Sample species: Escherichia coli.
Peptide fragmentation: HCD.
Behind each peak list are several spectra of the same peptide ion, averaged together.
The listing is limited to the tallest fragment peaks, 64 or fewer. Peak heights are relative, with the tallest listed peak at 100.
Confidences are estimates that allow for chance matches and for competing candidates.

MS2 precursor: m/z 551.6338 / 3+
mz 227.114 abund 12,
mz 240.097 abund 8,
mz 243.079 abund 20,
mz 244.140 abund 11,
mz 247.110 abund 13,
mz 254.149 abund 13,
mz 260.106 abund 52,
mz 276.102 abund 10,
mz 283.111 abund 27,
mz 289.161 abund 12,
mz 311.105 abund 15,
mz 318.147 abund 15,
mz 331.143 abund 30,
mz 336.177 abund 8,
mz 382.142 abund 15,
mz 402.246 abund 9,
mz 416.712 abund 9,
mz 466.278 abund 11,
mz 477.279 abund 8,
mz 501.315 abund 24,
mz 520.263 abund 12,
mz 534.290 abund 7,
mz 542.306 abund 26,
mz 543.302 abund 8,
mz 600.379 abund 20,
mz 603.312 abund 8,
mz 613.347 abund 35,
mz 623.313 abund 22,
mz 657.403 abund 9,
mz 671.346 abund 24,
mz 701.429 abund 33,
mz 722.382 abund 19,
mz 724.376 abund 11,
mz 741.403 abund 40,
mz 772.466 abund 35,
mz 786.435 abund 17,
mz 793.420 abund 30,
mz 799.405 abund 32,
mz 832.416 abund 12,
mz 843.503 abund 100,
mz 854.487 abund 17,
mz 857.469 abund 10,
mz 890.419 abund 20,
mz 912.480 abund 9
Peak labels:
* 466.278 = y3 +YRK
* 613.347 = y4 +F
* 741.403 = y5 +Q
* 854.487 = y6 +L
* 244.140 = b2 +SR
* 542.306 = b5 +IGQ
* 671.346 = b6 +E
* 336.177 = b6^2+
* 799.405 = b7 +Q
* 912.480 = b8 +L
* 724.376 = y5-NH3
* 227.114 = b2-NH3
* 543.302 = b5 M+1
Potential peptides:
- SRIGQEQLQFYRK (confidence 99%)
Mods: none | Calculated monoisotopic mass: 1651.8794 Da | Matched intensity: 28% | From protein: Type I restriction enzyme EcoKI methylase subunit (hsdM, P08957) | Location: 61-73